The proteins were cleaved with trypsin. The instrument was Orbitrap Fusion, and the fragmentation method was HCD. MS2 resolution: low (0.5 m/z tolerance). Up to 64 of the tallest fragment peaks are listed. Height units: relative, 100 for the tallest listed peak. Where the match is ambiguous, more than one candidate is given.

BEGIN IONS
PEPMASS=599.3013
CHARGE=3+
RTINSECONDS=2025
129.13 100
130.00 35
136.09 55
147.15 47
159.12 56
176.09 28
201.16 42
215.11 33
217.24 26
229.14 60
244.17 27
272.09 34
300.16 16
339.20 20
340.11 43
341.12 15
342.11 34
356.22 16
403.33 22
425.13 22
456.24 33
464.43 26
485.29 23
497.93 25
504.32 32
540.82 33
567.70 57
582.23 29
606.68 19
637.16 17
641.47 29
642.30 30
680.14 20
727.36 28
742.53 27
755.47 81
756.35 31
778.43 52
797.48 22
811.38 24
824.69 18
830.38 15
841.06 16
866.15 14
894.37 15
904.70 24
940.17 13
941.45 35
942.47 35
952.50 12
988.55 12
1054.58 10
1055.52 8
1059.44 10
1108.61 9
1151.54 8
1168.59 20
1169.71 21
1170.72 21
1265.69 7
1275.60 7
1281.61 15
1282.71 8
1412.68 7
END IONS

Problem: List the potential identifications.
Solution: TGQPMINLYTDKETGK 0.99

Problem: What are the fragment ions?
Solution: {"147.15": "y1", "339.20": "y6++", "778.43": "y7", "941.45": "y8", "1054.58": "y9", "1168.59": "y10", "1281.61": "y11", "641.47": "y11++", "1412.68": "y12", "755.47": "y13++", "504.32": "y13+++", "159.12": "b2", "742.53": "b7", "129.13": "y1-H2O", "1151.54": "y10-NH3", "356.22": "a4", "136.09": "Y immonium", "1055.52": "y9 13C", "1282.71": "y11 13C"}